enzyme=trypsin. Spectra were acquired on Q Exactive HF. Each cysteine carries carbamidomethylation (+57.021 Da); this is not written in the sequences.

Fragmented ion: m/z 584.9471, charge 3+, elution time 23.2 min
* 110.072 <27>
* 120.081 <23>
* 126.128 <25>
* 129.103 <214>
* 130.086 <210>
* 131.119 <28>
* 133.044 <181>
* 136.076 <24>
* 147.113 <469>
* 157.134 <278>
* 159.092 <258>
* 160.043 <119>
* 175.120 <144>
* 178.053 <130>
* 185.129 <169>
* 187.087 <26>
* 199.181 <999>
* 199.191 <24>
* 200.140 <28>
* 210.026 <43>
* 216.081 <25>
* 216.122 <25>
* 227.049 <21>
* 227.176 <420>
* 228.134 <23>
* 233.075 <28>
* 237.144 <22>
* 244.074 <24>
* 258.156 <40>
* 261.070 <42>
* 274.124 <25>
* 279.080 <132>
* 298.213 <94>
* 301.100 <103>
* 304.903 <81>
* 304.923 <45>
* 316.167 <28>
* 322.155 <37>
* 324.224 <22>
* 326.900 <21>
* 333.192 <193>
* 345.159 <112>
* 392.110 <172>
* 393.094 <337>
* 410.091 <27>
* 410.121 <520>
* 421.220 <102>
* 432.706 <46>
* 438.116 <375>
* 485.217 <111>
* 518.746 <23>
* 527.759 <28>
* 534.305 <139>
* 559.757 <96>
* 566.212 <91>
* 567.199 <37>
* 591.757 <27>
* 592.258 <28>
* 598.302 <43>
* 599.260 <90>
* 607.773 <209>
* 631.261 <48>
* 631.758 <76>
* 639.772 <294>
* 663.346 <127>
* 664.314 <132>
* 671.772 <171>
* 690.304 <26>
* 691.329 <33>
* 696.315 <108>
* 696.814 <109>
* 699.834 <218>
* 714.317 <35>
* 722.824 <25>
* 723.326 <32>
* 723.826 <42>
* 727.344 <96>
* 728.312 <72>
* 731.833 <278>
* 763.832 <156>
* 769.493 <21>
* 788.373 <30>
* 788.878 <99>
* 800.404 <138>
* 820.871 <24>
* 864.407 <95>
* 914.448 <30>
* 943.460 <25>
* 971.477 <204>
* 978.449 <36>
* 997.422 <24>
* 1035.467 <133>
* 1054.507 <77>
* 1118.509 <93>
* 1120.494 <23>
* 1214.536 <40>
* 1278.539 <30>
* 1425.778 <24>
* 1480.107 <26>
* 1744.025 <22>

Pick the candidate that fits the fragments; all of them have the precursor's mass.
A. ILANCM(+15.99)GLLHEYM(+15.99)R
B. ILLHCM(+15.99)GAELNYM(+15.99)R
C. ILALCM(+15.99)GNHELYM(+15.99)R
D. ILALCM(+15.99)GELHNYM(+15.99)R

Final answer: C, ILALCM(+15.99)GNHELYM(+15.99)R.

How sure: almost certain
Peak labels:
110.072  imm H
133.044  imm C(cam)
136.076  imm Y
175.120  y1
199.181  a2
227.176  b2
258.156  y2-CH4SO
298.213  b3
322.155  y2
345.159  int. ALC
421.220  y3-CH4SO
432.706  y6^2
485.217  y3
534.305  y4-CH4SO
559.757  y9-CH4SO^2
591.757  y9^2
592.258  y9^2 13C
598.302  y4
639.772  y10-CH4SO^2
663.346  y5-CH4SO
671.772  y10^2
696.315  y11-CH4SO^2
696.814  y11-CH4SO^2 13C
727.344  y5
728.312  y11^2
731.833  y12-CH4SO^2
763.832  y12^2
800.404  y6-CH4SO
864.407  y6
914.448  y7-CH4SO
971.477  y8-CH4SO
978.449  y7
1035.467  y8
1118.509  y9-CH4SO
1278.539  y10-CH4SO